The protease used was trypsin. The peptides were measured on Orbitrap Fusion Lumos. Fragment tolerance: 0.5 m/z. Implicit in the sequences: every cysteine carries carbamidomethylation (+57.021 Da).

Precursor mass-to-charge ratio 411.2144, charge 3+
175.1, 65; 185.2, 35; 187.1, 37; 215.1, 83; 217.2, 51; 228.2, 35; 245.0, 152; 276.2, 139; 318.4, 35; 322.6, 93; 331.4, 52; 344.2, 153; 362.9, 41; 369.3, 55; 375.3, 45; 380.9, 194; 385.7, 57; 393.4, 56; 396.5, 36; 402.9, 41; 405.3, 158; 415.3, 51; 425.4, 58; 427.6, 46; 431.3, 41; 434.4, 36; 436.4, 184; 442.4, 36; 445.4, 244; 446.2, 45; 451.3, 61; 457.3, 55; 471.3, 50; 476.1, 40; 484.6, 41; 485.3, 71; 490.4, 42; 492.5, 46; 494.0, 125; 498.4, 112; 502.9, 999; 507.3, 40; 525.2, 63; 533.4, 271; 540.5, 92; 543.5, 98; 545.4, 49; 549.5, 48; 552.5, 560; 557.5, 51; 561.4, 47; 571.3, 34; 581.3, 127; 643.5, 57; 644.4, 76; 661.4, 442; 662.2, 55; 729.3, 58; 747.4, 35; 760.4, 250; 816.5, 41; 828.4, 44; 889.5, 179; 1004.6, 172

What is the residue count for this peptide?
The peptide is 11 residues long.

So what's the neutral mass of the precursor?
1230.621 Da, found by subtracting 1.00728 from the m/z and multiplying the difference by 3.

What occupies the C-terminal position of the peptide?
R = arginine.

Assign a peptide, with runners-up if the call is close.
GAVDEVQKETR (secure)

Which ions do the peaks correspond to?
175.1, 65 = y1; 185.2, 35 = ?; 187.1, 37 = ?; 215.1, 83 = ?; 217.2, 51 = ?; 228.2, 35 = b3; 245.0, 152 = ?; 276.2, 139 = y2; 318.4, 35 = ?; 322.6, 93 = ?; 331.4, 52 = y5^2+; 344.2, 153 = ?; 362.9, 41 = ?; 369.3, 55 = ?; 375.3, 45 = ?; 380.9, 194 = y6^2+; 385.7, 57 = ?; 393.4, 56 = ?; 396.5, 36 = ?; 402.9, 41 = ?; 405.3, 158 = ?; 415.3, 51 = ?; 425.4, 58 = ?; 427.6, 46 = ?; 431.3, 41 = ?; 434.4, 36 = ?; 436.4, 184 = y7-18^2+; 442.4, 36 = ?; 445.4, 244 = y7^2+; 446.2, 45 = ?; 451.3, 61 = ?; 457.3, 55 = ?; 471.3, 50 = ?; 476.1, 40 = ?; 484.6, 41 = ?; 485.3, 71 = ?; 490.4, 42 = ?; 492.5, 46 = ?; 494.0, 125 = ?; 498.4, 112 = ?; 502.9, 999 = y8^2+; 507.3, 40 = ?; 525.2, 63 = ?; 533.4, 271 = y4; 540.5, 92 = ?; 543.5, 98 = y9-18^2+; 545.4, 49 = ?; 549.5, 48 = ?; 552.5, 560 = y9^2+; 557.5, 51 = ?; 561.4, 47 = ?; 571.3, 34 = b6; 581.3, 127 = ?; 643.5, 57 = ?; 644.4, 76 = y5-17; 661.4, 442 = y5; 662.2, 55 = y5 13C; 729.3, 58 = ?; 747.4, 35 = ?; 760.4, 250 = y6; 816.5, 41 = ?; 828.4, 44 = ?; 889.5, 179 = y7; 1004.6, 172 = y8

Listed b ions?
b3 and b6.